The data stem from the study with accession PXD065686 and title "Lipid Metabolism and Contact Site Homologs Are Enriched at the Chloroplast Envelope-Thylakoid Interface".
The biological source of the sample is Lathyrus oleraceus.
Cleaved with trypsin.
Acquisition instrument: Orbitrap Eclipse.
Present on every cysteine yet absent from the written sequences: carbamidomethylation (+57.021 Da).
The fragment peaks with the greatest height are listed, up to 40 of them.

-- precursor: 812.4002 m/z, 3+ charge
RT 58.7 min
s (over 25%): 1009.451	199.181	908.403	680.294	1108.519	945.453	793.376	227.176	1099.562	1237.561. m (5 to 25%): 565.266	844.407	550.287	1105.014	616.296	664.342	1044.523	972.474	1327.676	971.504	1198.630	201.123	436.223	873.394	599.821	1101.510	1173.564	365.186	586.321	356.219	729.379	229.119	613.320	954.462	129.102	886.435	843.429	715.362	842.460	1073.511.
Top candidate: LLEEQKTEQVEVTDIDEAM[Oxidation]AK - 99%
Backbone bonds with an ion: 15 of 20
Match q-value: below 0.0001
From protein: Protein PLASTID TRANSCRIPTIONALLY ACTIVE 12 (KIW84_015143, A0A9D5H068)
Taxon: Pisum sativum
Order not shown by the fragments: E4-Q5, K6-T7, M19-K21
Fragment ions: 129.102 -> y1-H2O | 199.181 -> a2 | 201.123 -> y2-NH3 | 227.176 -> b2 | 229.119 -> int VE | 356.219 -> b3 | 365.186 -> y3 | 436.223 -> y4 | 550.287 -> b9 2+ | 565.266 -> y5 | 599.821 -> b10 2+ | 613.320 -> b5 | 616.296 -> y6-CH4SO | 664.342 -> b11 2+ | 680.294 -> y6 | 729.379 -> y7-CH4SO | 793.376 -> y7 | 842.460 -> b7 | 844.407 -> y8-CH4SO | 908.403 -> y8 | 945.453 -> y9-CH4SO | 971.504 -> b8 | 1009.451 -> y9 | 1044.523 -> y10-CH4SO | 1099.562 -> b9 | 1105.014 -> y19 2+ | 1108.519 -> y10 | 1173.564 -> y11-CH4SO | 1198.630 -> b10 | 1237.561 -> y11 | 1327.676 -> b11